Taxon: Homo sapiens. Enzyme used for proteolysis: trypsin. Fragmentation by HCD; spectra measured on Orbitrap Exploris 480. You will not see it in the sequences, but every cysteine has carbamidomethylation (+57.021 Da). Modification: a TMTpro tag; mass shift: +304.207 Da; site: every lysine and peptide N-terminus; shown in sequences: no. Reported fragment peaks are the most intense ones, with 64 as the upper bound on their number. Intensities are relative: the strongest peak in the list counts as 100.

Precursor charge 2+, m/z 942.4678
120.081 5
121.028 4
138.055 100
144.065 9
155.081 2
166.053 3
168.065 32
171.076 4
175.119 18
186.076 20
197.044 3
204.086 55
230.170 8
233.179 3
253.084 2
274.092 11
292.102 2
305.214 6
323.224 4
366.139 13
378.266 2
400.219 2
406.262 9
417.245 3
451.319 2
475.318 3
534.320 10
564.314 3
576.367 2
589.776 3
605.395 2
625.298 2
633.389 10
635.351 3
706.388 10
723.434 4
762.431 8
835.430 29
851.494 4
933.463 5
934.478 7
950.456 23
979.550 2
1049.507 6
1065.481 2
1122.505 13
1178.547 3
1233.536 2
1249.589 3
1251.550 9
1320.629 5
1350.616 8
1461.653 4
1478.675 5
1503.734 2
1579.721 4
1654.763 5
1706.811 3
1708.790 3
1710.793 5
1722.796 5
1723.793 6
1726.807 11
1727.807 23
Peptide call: TQVEGDDEAAFLER
Chance of being right: 99%
PTMs: only the fixed ones; Elemental formula: C74[13C]7H127N19[15N]2O30; Theoretical neutral mass: 1882.9233 Da; Backbone bonds with an ion: 12 of 13; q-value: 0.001; Protein match: Caldesmon (CALD1, Q05682); Protein positions: 86-99; Taxon: Homo sapiens; Specificity: one end was not made by the enzyme; Residues whose order the peaks leave open: L12-E13
Peaks accounted for:
120.08: imm(F)
175.12: y1
305.21: tag ion
378.27: a1
400.22: y3-NH3
406.26: b1
417.25: y3
534.32: b2
564.31: y4
605.40: a3
633.39: b3
635.35: y5
706.39: y6
762.43: b4
835.43: y7
933.46: precursor-H2O²⁺
934.48: b6
950.46: y8
1049.51: b7
1065.48: y9
1122.51: y10
1178.55: b8
1233.54: y11-H2O
1249.59: b9
1251.55: y11
1320.63: b10
1350.62: y12
1461.65: y13-NH3
1478.68: y13